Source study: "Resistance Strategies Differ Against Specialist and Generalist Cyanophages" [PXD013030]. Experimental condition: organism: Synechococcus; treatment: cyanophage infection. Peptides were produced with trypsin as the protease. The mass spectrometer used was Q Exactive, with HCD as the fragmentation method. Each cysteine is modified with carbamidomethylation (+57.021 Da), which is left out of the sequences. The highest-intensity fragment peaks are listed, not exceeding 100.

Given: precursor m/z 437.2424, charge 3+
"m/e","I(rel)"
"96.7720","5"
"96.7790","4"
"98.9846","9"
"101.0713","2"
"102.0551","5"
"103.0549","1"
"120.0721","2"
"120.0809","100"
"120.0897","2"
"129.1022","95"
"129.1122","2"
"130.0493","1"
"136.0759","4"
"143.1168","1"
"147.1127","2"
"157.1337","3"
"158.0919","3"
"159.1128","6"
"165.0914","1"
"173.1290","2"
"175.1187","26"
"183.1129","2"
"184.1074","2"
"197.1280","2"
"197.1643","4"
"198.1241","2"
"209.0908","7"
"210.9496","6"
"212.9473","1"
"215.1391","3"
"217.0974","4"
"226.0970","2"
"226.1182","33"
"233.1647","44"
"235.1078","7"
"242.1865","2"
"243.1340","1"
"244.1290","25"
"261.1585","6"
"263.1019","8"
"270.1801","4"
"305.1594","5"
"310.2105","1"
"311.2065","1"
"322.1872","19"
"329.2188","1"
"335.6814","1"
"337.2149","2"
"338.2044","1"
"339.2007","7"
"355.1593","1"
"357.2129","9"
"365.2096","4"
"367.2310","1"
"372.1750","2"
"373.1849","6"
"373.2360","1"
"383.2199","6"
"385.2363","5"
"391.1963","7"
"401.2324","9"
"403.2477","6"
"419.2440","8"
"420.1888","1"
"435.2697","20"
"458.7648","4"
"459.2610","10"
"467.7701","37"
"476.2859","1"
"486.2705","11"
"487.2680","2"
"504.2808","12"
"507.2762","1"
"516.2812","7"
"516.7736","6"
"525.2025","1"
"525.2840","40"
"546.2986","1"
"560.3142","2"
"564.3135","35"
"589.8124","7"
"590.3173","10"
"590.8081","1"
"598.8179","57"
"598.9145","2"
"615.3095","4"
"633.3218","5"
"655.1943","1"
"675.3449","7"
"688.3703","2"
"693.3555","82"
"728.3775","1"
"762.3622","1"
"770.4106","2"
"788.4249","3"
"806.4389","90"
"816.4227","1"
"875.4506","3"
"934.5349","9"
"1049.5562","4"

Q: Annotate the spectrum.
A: imm F = 120.0809 | y1-H2O = 129.1022 | y10(2+) = 598.8179 | a2 = 233.1647 | y9(2+) = 525.2840 | y8(2+) = 467.7701 | y2-NH3 = 244.1290 | y8-NH3(2+) = 459.2610 | y10-H2O(2+)+i = 590.3173 | y8 = 934.5349 | y10-H2O(2+) = 589.8124 | y3-NH3 = 391.1963 | y9-H2O(2+) = 516.2812 | y9-NH3(2+) = 516.7736 | b2 = 261.1585 | b9 = 1049.5562 | y8-H2O(2+) = 458.7648 | y1 = 147.1127 | y6(2+) = 367.2310

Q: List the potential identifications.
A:
- LFDNSLIVFNK (confidence 95%)

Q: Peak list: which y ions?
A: y1, y6, y8, y9 and y10.